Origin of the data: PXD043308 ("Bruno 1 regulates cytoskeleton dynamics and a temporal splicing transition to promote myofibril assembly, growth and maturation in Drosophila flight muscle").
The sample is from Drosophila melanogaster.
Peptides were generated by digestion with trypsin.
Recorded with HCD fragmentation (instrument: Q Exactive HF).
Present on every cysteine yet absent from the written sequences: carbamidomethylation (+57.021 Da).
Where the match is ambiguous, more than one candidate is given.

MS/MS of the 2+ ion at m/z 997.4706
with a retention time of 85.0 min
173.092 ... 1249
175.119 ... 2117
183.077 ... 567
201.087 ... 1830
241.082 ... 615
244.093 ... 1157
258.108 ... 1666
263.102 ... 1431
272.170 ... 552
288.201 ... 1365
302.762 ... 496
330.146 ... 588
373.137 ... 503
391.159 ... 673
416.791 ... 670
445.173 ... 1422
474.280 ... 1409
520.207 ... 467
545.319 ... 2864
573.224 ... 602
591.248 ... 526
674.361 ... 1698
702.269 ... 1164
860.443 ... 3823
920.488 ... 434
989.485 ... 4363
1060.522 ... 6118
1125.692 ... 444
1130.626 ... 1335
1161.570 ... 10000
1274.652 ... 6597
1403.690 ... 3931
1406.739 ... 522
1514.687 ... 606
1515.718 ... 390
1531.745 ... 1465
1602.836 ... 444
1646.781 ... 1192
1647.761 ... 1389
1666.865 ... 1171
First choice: EAFDQELTAEWEAWLR - 99%
Mods: none; Formula: C91H128N22O29; Error: +2.5 ppm; Intensity explained: 85%; Backbone bonds with an ion: 14 of 15; Organism: Drosophila melanogaster; Measured neutral mass: 1992.927 Da; Stretches of unproven order: E1-A2
Peak identities: 175.119 -> y1, 288.201 -> y2, 474.280 -> y3, 545.319 -> y4, 674.361 -> y5, 860.443 -> y6, 989.485 -> y7, 1060.522 -> y8, 1161.570 -> y9, 1274.652 -> y10, 1403.690 -> y11, 1531.745 -> y12, 1646.781 -> y13, 201.087 -> b2, 183.077 -> b2-H2O, 330.146 -> b3-H2O, 445.173 -> b4-H2O, 702.269 -> b6-H2O, 173.092 -> a2, 244.093 -> DQ internal, 258.108 -> QE internal, 263.102 -> FD internal, 373.137 -> DQE internal, 391.159 -> FDQ internal, 520.207 -> FDQE internal